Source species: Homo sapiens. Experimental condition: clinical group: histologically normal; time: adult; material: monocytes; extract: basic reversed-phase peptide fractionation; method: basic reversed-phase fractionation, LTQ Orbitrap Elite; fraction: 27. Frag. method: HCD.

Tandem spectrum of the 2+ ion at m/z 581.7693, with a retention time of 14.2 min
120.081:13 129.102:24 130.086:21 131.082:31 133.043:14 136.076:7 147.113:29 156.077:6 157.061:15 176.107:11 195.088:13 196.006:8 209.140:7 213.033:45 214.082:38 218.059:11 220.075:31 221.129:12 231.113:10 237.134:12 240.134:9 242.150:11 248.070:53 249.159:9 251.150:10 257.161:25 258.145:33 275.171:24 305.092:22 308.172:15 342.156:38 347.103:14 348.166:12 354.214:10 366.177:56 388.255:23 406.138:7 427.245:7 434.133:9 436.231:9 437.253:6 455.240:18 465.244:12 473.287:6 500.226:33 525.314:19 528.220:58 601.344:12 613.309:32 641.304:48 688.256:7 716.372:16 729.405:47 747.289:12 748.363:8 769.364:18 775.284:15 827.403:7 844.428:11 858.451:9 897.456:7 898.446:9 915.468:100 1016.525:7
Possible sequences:
* SC[+57.0215]GEFGHIQK, secure, 99%
PTMs: carbamidomethylation on C2 | Formula: C49H75N15O16S | Backbone bonds with an ion: 7 of 9 | Source protein: CCHC-type zinc finger nucleic acid binding protein (CNBP, P62633) | Position in protein: 121-130
Explained peaks:
F immonium: 120.081
y1-H2O: 129.102
y1-NH3: 130.086
C(cam) immonium: 133.043
y1: 147.113
a2: 220.075
b2: 248.070
y2-H2O: 257.161
y2-NH3: 258.145
y2: 275.171
b3: 305.092
int GHI: 308.172
int FGH: 342.156
int C[+57.0215]GE: 347.103
y3: 388.255
a4: 406.138
b4: 434.133
int GHIQ: 436.231
int FGHI: 455.240
y4: 525.314
y6: 729.405
a7: 747.289
b7: 775.284
y7: 858.451
y8-H2O: 897.456
y8-NH3: 898.446
y8: 915.468